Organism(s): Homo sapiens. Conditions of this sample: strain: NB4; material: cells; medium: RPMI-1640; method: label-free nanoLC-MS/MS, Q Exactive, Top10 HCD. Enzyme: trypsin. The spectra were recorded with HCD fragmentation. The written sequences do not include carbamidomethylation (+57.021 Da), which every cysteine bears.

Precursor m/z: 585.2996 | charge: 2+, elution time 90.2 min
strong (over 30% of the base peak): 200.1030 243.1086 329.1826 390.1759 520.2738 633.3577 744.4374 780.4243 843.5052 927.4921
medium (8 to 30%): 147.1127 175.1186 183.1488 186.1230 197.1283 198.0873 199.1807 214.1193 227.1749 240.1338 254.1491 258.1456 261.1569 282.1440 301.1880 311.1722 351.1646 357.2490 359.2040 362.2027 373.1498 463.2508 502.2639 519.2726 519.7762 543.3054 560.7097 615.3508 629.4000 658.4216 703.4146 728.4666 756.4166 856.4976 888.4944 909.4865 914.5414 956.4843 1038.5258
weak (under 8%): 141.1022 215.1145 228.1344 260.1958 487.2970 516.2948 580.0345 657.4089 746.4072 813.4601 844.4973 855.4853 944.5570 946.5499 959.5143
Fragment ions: y1 +K (147.1127); y2 +N (261.1569); y3 +T (362.2027); y4 +T (463.2508); y5 +G (520.2738); y6 +L (633.3577); y7 +F (780.4243); y8 +F (927.4921); b2 +(+43.01)-AQ (243.1086); b3 +F (390.1759); y5-H2O (502.2639); y6-H2O (615.3508); y8-H2O (909.4865); y9-NH3 (1038.5258); y9-H2O++ (519.2726); b3-NH3 (373.1498); a2 (215.1145)
Hits: {"(+43.01)-AQFFLGTTNK": "99%"}
Modifications: carbamylation on the N-terminus
Molecular formula: C53H80N14O16
Calculated mass: 1168.5877 Da
Precursor mass error: -2.6 ppm
Matched intensity: 47%
Cleavages seen: 8 of 9
Protein: Armadillo repeat-containing protein 1 (ARMC1, Q9NVT9)
Location: 131-140
Observed mass: 1168.585 Da
Stretches of unproven order: A1-Q2